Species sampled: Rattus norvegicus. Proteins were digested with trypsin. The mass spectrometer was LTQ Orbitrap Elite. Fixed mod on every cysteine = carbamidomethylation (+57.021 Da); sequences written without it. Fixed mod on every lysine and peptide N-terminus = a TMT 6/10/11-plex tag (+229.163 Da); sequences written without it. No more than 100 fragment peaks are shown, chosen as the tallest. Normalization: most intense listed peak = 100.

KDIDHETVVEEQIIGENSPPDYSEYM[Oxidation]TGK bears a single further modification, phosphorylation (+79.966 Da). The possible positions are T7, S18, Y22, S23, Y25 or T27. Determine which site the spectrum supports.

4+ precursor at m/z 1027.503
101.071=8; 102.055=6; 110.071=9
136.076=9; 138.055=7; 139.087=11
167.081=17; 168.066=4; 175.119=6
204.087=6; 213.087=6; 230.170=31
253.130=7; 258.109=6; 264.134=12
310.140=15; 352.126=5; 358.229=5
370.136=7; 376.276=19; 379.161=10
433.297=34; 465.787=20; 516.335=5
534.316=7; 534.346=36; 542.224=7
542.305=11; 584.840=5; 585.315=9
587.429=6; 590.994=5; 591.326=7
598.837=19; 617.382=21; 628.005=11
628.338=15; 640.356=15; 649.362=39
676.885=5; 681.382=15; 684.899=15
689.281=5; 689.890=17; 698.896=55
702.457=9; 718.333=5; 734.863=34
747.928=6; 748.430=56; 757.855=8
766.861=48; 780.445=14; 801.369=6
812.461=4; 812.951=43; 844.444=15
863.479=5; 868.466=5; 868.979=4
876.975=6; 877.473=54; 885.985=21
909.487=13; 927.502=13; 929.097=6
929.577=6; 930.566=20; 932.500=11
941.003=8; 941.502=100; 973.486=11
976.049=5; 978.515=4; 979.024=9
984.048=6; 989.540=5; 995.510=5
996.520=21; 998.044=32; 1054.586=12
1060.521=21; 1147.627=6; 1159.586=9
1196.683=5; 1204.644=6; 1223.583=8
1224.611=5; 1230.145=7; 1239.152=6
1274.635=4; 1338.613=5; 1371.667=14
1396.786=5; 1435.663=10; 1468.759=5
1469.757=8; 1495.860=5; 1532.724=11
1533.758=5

KDIDHETVVEEQIIGENS[Phospho]PPDYSEYM[Oxidation]TGK, modified at S18. On the basis of y11++ at 766.861, y10 at 1435.663 and y11 at 1532.724, the site that fits is S18, not Y22. The signal assigned to y11++ at 766.861, y7 at 1060.521 and y11 at 1532.724 is compatible with S18 and not with S23. On the basis of y11++ at 766.861, y5 at 844.444 and y7 at 1060.521, the site that fits is S18, not Y25.

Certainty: 99%
Peak labels: [(376.276, "y1"), (433.297, "y2"), (534.346, "y3"), (681.382, "y4"), (844.444, "y5"), (973.486, "y6"), (1060.521, "y7"), (1223.583, "y8"), (1338.613, "y9"), (1435.663, "y10"), (718.333, "y10++"), (1532.724, "y11"), (766.861, "y11++"), (587.429, "b1"), (702.457, "b2"), (930.566, "b4"), (465.787, "b4++"), (534.316, "b5++"), (598.837, "b6++"), (649.362, "b7++"), (1396.786, "b8"), (698.896, "b8++"), (1495.860, "b9"), (748.430, "b9++"), (812.951, "b10++"), (542.305, "b10+++"), (877.473, "b11++"), (585.315, "b11+++"), (941.502, "b12++"), (628.005, "b12+++"), (998.044, "b13++"), (1054.586, "b14++"), (1147.627, "b16++"), (1204.644, "b17++"), (516.335, "y3-H2O"), (617.382, "y4-CH4SO"), (780.445, "y5-CH4SO"), (909.487, "y6-CH4SO"), (996.520, "y7-CH4SO"), (1159.586, "y8-CH4SO"), (1371.667, "y10-CH4SO"), (734.863, "y11-CH4SO++"), (757.855, "y11-H2O++"), (801.369, "y12-H3PO4++"), (640.356, "b7-H2O++"), (689.890, "b8-H2O++"), (868.466, "b11-H2O++"), (932.500, "b12-H2O++"), (989.540, "b13-NH3++"), (1239.152, "b18-H3PO4++"), (213.087, "internal PD"), (258.109, "internal EQ"), (310.140, "internal PPD"), (689.281, "internal PPDYSE"), (101.071, "immonium Q"), (102.055, "immonium E"), (110.071, "immonium H"), (136.076, "immonium Y"), (230.170, "whole tag"), (628.338, "b12+++ M+1")]